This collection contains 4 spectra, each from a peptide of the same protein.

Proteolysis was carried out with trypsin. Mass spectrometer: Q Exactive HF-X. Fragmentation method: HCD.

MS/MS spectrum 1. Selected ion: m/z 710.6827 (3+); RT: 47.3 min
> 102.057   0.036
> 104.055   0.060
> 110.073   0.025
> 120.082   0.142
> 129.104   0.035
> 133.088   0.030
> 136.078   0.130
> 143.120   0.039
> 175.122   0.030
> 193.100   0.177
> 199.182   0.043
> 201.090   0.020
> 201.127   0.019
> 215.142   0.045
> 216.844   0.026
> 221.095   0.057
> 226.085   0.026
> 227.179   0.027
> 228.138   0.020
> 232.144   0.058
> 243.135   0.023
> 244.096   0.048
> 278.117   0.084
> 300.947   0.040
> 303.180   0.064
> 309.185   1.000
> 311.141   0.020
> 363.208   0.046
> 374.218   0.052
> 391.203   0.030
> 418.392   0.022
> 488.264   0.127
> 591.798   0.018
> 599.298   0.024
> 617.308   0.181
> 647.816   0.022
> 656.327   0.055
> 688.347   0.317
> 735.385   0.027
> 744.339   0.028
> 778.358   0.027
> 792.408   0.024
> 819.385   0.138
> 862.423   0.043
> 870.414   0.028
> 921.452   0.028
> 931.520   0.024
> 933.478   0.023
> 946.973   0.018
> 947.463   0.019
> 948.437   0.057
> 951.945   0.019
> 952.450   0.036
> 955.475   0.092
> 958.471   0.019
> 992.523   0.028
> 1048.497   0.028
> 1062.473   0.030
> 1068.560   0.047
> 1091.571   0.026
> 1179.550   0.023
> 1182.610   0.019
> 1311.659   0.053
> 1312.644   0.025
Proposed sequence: GYGILAHQDLNEMAENAAGR
Posterior probability: 0.99
Fragment assignments: 102.057 is imm(E) | 104.055 is imm(M) | 110.073 is imm(H) | 136.078 is imm(Y) | 175.122 is y1 | 193.100 is a2 | 199.182 is int. IL-CO | 201.090 is int. AE | 221.095 is b2 | 227.179 is int. IL | 228.138 is int. LN | 232.144 is y2 | 244.096 is int. QD | 278.117 is b3 | 303.180 is y3 | 363.208 is a4 | 374.218 is y4 | 391.203 is b4 | 488.264 is y5 | 591.798 is b11²⁺ | 599.298 is y6-H2O | 617.308 is y6 | 647.816 is b12-NH3²⁺ | 656.327 is b12²⁺ | 688.347 is y7 | 778.358 is y14²⁺ | 819.385 is y8 | 870.414 is y16²⁺ | 946.973 is y18-NH3²⁺ | 948.437 is y9 | 955.475 is b9 | 1062.473 is y10 | 1068.560 is b10 | 1182.610 is b11 | 1311.659 is b12

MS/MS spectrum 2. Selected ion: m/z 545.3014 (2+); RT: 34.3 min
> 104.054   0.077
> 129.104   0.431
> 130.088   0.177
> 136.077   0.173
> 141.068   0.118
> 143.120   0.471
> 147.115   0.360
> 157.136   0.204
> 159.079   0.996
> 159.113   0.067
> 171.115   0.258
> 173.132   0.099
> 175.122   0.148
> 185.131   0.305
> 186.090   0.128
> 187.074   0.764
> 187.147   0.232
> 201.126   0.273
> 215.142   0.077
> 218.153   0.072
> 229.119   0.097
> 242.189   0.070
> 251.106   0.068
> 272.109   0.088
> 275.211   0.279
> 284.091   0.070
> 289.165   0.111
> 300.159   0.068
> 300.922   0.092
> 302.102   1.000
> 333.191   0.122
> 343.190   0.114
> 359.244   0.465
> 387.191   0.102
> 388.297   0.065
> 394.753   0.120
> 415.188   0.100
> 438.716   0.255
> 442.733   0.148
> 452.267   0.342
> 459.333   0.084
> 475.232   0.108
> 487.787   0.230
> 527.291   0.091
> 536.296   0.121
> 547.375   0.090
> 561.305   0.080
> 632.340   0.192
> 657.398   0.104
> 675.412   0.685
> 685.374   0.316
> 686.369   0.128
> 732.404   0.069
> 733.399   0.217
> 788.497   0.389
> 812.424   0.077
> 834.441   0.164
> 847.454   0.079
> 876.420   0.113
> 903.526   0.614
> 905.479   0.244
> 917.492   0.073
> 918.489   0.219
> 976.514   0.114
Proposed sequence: DADLESAIKK
Posterior probability: 0.99
Fragment assignments: 129.104 is y1-H2O | 130.088 is y1-NH3 | 147.115 is y1 | 157.136 is int. AI-CO | 159.079 is a2 | 185.131 is int. AI | 187.074 is b2 | 201.126 is int. DL-CO | 229.119 is int. DL | 242.189 is int. IK | 275.211 is y2 | 284.091 is b3-H2O | 300.159 is int. ADL | 302.102 is b3 | 387.191 is a4 | 388.297 is y3 | 394.753 is y7²⁺ | 415.188 is b4 | 452.267 is y8²⁺ | 459.333 is y4 | 487.787 is y9²⁺ | 536.296 is parent-H2O²⁺ | 657.398 is y6-H2O | 675.412 is y6 | 788.497 is y7 | 903.526 is y8

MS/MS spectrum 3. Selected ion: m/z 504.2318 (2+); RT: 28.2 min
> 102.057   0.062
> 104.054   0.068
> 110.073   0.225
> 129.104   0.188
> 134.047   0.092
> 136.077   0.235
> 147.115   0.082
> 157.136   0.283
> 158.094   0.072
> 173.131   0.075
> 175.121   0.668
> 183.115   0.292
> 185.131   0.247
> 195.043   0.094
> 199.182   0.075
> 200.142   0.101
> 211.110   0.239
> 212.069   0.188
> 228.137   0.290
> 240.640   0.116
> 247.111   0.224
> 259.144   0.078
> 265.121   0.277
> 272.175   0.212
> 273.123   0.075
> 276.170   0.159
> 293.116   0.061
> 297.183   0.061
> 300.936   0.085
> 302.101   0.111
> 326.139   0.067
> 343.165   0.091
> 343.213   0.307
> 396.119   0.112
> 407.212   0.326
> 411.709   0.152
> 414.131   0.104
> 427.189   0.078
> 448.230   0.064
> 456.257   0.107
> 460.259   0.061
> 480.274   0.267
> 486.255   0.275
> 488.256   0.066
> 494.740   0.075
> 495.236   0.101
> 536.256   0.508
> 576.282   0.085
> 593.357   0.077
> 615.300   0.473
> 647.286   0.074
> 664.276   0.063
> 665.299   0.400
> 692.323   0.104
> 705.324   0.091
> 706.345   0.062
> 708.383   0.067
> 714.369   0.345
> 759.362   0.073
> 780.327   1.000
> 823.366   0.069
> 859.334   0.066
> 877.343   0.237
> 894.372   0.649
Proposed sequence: LNDEEMTR
Posterior probability: 0.99
Fragment assignments: 102.057 is imm(E) | 104.054 is imm(M) | 158.094 is y1-NH3 | 175.121 is y1 | 200.142 is a2 | 211.110 is b2-NH3 | 228.137 is b2 | 259.144 is y2-NH3 | 276.170 is y2 | 326.139 is b3-NH3 | 343.165 is b3 | 407.212 is y3 | 536.256 is y4 | 647.286 is y5-H2O | 665.299 is y5 | 780.327 is y6 | 877.343 is y7-NH3 | 894.372 is y7

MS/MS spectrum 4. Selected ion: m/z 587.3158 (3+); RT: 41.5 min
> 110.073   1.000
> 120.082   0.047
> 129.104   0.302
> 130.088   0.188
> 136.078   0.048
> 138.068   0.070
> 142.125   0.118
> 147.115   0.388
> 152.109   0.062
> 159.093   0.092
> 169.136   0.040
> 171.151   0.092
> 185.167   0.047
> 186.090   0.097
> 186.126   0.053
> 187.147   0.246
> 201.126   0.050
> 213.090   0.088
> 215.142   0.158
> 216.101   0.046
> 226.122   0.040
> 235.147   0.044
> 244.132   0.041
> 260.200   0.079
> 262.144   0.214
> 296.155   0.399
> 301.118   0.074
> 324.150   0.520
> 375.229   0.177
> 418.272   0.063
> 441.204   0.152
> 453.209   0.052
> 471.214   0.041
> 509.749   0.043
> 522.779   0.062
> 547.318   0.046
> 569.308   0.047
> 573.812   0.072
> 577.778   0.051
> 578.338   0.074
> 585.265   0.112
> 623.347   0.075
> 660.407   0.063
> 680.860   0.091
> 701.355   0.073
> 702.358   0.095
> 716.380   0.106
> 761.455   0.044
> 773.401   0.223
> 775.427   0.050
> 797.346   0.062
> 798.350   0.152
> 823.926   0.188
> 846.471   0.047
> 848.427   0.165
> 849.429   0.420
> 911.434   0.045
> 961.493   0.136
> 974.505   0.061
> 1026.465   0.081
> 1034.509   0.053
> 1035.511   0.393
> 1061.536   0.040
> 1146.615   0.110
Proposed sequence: LTNADVGKDADLESAIK
Posterior probability: 0.99
Fragment assignments: 129.104 is y1-H2O | 130.088 is y1-NH3 | 147.115 is y1 | 187.147 is a2 | 201.126 is y4-NH3²⁺ | 215.142 is b2 | 260.200 is y2 | 301.118 is int. NAD | 418.272 is y4 | 547.318 is y5 | 573.812 is y11²⁺ | 623.347 is y12²⁺ | 660.407 is y6 | 680.860 is y13²⁺ | 716.380 is y14²⁺ | 773.401 is y15²⁺ | 775.427 is y7 | 823.926 is y16²⁺ | 846.471 is y8 | 961.493 is y9 | 1146.615 is y11
Probably mixed in: HWFNPDLDK [z=2] - 262.144 is y2 | 324.150 is b2 | 375.229 is y3 | 585.265 is b4 | 701.355 is y6 | 797.346 is b6 | 848.427 is y7 | 1034.509 is y8

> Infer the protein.
Cysteine--tRNA ligase (cysS, A0A9Q3SWX1, Leuconostoc gasicomitatum).

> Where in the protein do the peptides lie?
GYGILAHQDLNEMAENAAGR (150-169), LNDEEMTR (170-177), LTNADVGKDADLESAIK (335-351), DADLESAIKK (343-352).

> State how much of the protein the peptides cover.
46/469 residues (10%).